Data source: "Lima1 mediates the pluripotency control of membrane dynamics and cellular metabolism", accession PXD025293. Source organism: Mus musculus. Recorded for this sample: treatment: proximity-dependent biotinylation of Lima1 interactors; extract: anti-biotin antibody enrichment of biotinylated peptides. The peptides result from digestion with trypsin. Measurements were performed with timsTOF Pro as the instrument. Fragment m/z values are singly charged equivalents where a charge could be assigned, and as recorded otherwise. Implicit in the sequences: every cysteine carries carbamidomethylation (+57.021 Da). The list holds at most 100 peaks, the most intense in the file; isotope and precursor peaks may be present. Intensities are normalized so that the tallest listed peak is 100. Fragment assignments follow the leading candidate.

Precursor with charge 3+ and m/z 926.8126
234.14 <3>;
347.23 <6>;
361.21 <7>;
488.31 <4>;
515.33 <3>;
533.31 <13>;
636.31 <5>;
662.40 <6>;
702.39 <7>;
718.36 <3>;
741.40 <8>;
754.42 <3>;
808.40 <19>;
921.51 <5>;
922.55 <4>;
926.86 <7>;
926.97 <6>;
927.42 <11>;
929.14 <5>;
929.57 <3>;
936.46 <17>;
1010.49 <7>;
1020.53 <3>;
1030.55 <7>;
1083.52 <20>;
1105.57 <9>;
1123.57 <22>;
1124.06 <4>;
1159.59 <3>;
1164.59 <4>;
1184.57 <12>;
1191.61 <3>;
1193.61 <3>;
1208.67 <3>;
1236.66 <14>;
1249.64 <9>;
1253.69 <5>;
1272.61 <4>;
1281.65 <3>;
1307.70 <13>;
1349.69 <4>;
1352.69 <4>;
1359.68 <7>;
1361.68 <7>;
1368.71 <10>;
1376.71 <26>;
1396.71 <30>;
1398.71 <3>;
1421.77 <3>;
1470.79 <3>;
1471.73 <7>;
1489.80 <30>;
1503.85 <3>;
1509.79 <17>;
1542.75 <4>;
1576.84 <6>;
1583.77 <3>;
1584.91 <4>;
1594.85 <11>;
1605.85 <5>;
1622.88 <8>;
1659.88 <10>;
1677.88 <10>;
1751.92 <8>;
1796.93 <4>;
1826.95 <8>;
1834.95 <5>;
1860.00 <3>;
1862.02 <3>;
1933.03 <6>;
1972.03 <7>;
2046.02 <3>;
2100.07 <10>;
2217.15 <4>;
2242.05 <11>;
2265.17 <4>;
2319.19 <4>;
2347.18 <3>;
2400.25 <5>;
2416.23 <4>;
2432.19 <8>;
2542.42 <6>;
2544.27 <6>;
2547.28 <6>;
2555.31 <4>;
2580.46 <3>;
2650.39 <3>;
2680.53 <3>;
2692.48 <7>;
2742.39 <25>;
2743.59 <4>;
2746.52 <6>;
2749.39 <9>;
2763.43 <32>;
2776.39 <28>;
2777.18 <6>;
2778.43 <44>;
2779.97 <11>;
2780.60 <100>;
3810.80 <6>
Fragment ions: y2+ +SK at 234.14 | y3+ +I at 347.23 | y4+ +W at 533.31 | y6+ +QM(ox) at 808.40 | y7+ +Q at 936.46 | y8+ +F at 1083.52 | y9+ +T at 1184.57 | y10++ +S at 636.31 | y12+ +SL at 1471.73 | y13+ +A at 1542.75 | y21+ at 2400.25 | b9+ at 1010.49 | b10+ +I at 1123.57 | b11+ +L at 1236.66 | b12+ +A at 1307.70 | b14++ +SL at 754.42 | b15+ +S at 1594.85 | b21+ at 2432.19 | y15-NH3+ at 1751.92 | y21-H2O++ at 1191.61 | b10-H2O+ at 1105.57 | b13-H2O+ at 1376.71 | b14-H2O+ at 1489.80 | b15-H2O+ at 1576.84 | b16-H2O+ at 1677.88 | a11+ at 1208.67 | precursor+ at 2778.43
ID: KYSVW(diox)IGGSILASLSTFQQM(ox)WISK (confidence 80%)